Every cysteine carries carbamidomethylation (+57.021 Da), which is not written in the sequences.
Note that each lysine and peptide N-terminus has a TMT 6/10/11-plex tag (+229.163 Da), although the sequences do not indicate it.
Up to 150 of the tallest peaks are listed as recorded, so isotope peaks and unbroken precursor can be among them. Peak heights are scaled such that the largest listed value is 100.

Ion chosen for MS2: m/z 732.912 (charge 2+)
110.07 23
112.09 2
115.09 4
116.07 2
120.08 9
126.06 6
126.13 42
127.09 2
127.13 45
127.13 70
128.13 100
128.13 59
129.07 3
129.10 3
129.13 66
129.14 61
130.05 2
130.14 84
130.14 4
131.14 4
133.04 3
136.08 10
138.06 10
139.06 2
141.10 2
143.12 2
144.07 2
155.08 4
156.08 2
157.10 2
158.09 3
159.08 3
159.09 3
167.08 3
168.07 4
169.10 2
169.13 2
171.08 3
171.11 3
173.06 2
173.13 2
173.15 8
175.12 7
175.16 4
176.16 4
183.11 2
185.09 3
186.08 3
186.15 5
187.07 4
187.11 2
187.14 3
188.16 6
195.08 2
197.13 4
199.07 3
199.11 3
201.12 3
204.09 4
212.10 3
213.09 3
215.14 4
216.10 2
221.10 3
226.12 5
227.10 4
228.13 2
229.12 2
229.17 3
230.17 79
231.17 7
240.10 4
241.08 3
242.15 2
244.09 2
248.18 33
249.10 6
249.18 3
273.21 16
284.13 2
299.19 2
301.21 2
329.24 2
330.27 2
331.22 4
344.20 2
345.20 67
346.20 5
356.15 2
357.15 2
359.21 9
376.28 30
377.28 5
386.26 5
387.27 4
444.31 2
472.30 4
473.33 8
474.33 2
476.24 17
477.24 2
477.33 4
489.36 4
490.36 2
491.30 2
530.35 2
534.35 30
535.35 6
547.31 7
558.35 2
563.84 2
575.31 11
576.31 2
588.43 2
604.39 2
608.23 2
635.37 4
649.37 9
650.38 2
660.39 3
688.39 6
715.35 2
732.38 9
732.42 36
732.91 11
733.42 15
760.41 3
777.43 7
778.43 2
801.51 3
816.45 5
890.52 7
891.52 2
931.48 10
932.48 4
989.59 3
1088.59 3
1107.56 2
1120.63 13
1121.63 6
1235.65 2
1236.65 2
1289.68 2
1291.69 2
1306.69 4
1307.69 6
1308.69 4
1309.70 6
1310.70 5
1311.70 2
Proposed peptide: N[Deamidated]MVLQN[Deamidated]GTK
Match probability: 0.99
Modified residues: deamidation on N1 and deamidation on N6; Calculated mass: 1463.8060 Da; Matched intensity: 67%; Cleavages seen: 8 of 8; From protein: Lysosome membrane protein 2 (Scarb2, O35114); Protein positions: 40-48; Neutral mass: 1463.809 Da; Stretches of unproven order: none
What each peak is: 126.13 reporter ion, 127.13 reporter ion, 127.13 reporter ion, 128.13 reporter ion, 128.13 reporter ion, 129.13 reporter ion, 129.14 reporter ion, 130.14 reporter ion, 130.14 reporter ion, 131.14 reporter ion, 230.17 intact tag, 231.17 intact tag M+1, 344.20 int MVL, 345.20 b1, 346.20 b1 M+1, 376.28 y1, 377.28 y1 M+1, 476.24 b2, 477.24 b2 M+1, 477.33 y2, 534.35 y3, 535.35 y3 M+1, 547.31 a3, 575.31 b3, 576.31 b3 M+1, 649.37 y4, 650.38 y4 M+1, 660.39 a4, 688.39 b4, 732.91 parent^2, 733.42 parent^2 M+1, 760.41 y5-17, 777.43 y5, 778.43 y5 M+1, 816.45 b5, 890.52 y6, 891.52 y6 M+1, 931.48 b6, 932.48 b6 M+1, 989.59 y7, 1120.63 y8, 1121.63 y8 M+1

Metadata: Organism(s): Mus musculus. The sample: strain: C57BL/6J; material: pancreatic islets.